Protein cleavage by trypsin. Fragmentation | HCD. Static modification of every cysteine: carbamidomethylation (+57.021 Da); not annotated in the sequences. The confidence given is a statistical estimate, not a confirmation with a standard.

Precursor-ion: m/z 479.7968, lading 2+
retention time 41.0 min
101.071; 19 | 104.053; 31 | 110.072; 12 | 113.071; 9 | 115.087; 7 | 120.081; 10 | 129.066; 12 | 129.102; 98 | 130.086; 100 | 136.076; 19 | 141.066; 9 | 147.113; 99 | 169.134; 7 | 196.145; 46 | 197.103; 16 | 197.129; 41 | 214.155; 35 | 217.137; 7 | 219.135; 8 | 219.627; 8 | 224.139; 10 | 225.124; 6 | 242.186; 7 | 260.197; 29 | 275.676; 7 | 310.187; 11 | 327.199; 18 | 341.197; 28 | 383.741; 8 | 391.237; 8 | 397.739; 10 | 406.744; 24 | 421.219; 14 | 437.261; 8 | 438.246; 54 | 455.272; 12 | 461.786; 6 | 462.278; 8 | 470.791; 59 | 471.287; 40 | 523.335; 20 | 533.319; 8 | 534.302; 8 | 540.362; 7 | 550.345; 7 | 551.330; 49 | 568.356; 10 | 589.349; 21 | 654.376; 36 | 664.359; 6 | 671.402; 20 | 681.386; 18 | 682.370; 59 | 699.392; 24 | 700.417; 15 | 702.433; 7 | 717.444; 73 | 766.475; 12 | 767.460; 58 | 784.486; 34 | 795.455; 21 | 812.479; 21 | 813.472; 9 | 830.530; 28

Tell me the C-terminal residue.
Lysine (K).

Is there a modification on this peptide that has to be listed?
Negative.

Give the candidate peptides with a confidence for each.
#1 QLGRIMLK (0.99)

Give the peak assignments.
101.071,a(1)
104.053,imm. M
129.102,y(1)-H2O
130.086,y(1)-NH3
147.113,y(1)
214.155,a(2)
219.135,b(4)-H2O²⁺
219.627,b(4)-NH3²⁺
224.139,b(2)-H2O
225.124,b(2)-NH3
242.186,y(2)-H2O
260.197,y(2)
275.676,b(5)-H2O²⁺
341.197,b(6)-H2O²⁺
391.237,y(3)
397.739,b(7)-H2O²⁺
406.744,b(7)²⁺
437.261,b(4)-H2O
438.246,b(4)-NH3
455.272,b(4)
470.791,parent-H2O²⁺
471.287,parent-NH3²⁺
540.362,a(5)
550.345,b(5)-H2O
551.330,b(5)-NH3
568.356,b(5)
671.402,a(6)
681.386,b(6)-H2O
682.370,b(6)-NH3
699.392,b(6)
700.417,y(6)-NH3
717.444,y(6)
784.486,a(7)
795.455,b(7)-NH3
812.479,b(7)
830.530,y(7)

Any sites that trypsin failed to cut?
1: after R4.

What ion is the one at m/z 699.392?
At m/z 699.392 the ion is b(6), which denotes the first 6 residues (QLGRIM), charge 1+.

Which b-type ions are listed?
b4, b5, b6 and b7.

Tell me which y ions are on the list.
y1, y2, y3, y6 and y7.